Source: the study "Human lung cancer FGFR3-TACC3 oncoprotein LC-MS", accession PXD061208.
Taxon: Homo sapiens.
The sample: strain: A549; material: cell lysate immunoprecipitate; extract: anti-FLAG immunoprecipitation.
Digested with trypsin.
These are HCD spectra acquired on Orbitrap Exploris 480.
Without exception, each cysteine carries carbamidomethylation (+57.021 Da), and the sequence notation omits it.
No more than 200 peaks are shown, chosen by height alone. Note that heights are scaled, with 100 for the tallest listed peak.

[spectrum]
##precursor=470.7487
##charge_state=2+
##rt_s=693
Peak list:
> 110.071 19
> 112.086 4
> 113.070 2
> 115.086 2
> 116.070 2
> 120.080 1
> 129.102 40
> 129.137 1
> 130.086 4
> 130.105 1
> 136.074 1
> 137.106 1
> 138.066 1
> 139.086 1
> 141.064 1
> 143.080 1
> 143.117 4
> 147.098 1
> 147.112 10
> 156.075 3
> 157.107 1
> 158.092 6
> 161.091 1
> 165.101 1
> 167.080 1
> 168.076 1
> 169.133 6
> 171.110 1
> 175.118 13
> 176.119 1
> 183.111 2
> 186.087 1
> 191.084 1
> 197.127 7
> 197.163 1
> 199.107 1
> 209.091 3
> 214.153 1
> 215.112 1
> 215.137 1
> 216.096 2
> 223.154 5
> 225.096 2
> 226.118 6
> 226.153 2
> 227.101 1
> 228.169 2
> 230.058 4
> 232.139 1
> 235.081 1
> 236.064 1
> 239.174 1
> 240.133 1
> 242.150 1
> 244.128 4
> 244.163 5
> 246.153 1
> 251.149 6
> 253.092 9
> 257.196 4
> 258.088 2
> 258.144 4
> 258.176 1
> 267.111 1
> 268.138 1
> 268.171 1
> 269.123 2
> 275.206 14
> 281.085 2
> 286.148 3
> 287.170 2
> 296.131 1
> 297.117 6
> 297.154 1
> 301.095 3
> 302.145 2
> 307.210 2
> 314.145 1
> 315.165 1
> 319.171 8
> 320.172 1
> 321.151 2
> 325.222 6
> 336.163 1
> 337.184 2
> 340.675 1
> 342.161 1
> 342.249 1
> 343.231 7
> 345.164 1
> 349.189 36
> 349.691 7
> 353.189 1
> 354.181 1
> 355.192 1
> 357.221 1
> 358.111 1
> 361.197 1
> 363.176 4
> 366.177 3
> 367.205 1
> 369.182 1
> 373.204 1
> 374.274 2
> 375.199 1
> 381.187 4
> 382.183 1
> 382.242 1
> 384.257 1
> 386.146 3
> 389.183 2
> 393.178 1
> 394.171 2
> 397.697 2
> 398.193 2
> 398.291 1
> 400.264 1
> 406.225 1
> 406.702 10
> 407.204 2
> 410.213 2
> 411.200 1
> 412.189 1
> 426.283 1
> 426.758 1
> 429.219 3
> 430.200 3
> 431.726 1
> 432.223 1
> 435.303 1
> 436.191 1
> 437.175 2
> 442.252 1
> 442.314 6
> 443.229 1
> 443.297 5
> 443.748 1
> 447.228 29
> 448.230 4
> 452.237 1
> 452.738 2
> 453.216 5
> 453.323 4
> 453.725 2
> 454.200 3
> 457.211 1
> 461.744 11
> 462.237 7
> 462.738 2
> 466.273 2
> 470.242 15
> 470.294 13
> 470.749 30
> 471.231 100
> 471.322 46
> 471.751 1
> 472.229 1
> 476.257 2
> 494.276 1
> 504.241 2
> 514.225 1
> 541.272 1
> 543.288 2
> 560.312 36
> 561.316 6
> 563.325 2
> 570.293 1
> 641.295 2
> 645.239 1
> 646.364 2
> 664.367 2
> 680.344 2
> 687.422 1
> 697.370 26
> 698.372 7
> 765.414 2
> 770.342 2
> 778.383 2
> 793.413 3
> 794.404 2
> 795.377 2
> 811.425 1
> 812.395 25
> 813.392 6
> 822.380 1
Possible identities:
- KDHLQSGR - 99%
PTMs: none | Monoisotopic mass: 939.4886 Da | Precursor mass error: -6.1 ppm | Matched intensity: 44% | Cleavages seen: 7 of 7 | Taxon: Homo sapiens | Precursor neutral mass: 939.483 Da | Termini: one end was not made by the enzyme | Residues the ladder does not order: none
Peaks accounted for:
175.118 y1+
232.139 y2+
319.171 y3+
447.228 y4+
560.312 y5+
697.370 y6+
349.189 y6++
812.395 y7+
406.702 y7++
244.128 b2+
381.187 b3+
157.107 y1-H2O+
158.092 y1-NH3+
215.112 y2-NH3+
302.145 y3-NH3+
429.219 y4-H2O+
430.200 y4-NH3+
543.288 y5-NH3+
680.344 y6-NH3+
340.675 y6-NH3++
795.377 y7-NH3+
397.697 y7-H2O++
398.193 y7-NH3++
226.118 b2-H2O+
227.101 b2-NH3+
363.176 b3-H2O+
476.257 b4-H2O+
353.189 a3+
461.744 precursor-H2O++
462.237 precursor-NH3++
470.749 precursor++
214.153 LQ-CO internal
216.096 QS internal
223.154 HL-CO internal
225.096 DH-CO internal
242.150 LQ internal
251.149 HL internal
253.092 DH internal
366.177 DHL internal
110.071 imm. H
112.086 imm. R-NH3
176.119 y1+ isotope
320.172 y3+ isotope
349.691 y6++ isotope
407.204 y7++ isotope
448.230 y4+ isotope
462.738 precursor-NH3++ isotope
561.316 y5+ isotope
698.372 y6+ isotope
813.392 y7+ isotope